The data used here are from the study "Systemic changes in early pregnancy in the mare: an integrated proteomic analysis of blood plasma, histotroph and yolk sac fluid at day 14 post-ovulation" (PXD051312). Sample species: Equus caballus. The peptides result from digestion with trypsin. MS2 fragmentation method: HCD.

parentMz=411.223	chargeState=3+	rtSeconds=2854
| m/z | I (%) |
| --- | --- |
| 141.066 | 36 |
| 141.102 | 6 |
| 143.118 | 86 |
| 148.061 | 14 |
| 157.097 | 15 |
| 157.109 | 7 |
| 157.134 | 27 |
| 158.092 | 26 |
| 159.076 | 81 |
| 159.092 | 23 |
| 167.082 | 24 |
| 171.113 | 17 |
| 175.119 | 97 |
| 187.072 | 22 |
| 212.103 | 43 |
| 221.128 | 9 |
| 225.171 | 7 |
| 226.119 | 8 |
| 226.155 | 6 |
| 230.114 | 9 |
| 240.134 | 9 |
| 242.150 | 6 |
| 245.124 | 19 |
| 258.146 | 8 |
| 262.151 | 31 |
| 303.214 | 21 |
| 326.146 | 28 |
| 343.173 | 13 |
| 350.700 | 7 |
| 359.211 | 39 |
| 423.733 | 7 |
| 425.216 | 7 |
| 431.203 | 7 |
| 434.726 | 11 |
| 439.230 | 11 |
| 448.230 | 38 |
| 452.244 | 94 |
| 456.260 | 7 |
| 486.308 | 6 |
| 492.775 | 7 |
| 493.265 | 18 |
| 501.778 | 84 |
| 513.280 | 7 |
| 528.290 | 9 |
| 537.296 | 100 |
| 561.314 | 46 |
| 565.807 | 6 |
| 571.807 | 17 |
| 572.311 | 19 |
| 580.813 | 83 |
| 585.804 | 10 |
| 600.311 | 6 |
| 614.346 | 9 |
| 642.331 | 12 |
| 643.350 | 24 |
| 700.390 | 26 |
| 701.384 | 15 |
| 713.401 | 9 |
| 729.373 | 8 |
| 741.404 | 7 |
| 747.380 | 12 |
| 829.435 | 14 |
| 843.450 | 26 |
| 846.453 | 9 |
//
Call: ASAVGERLWSR
How sure: 99%
Modified residues: none | Share of listed intensity explained: 77% | Protein: Beta-hexosaminidase (HEXB, F6VE62) | Protein positions: 487-497 | Measured neutral mass: 1230.647 Da | Stretches of unproven order: none
Fragment annotation: 141.07 -> b2-H2O | 143.12 -> AV-CO internal | 157.10 -> VG internal | 157.11 -> y1-H2O | 158.09 -> y1-NH3 | 159.08 -> b2 | 159.09 -> imm W | 171.11 -> AV internal | 175.12 -> y1 | 187.07 -> GE internal | 212.10 -> b3-H2O | 230.11 -> b3 | 240.13 -> SAV-H2O internal | 245.12 -> y2-NH3 | 258.15 -> SAV internal | 262.15 -> y2 | 343.17 -> GER internal | 350.70 -> y5-NH3++ | 359.21 -> y5++ | 423.73 -> y6++ | 431.20 -> y3-NH3 | 448.23 -> y3 | 452.24 -> y7++ | 456.26 -> GERL internal | 492.78 -> y8-H2O++ | 493.27 -> y8-NH3++ | 501.78 -> y8++ | 528.29 -> y9-H2O++ | 537.30 -> y9++ | 561.31 -> y4 | 571.81 -> y10-H2O++ | 572.31 -> y10-H2O++ 13C | 580.81 -> y10++ | 700.39 -> y5-NH3 | 829.44 -> y6-NH3 | 846.45 -> y6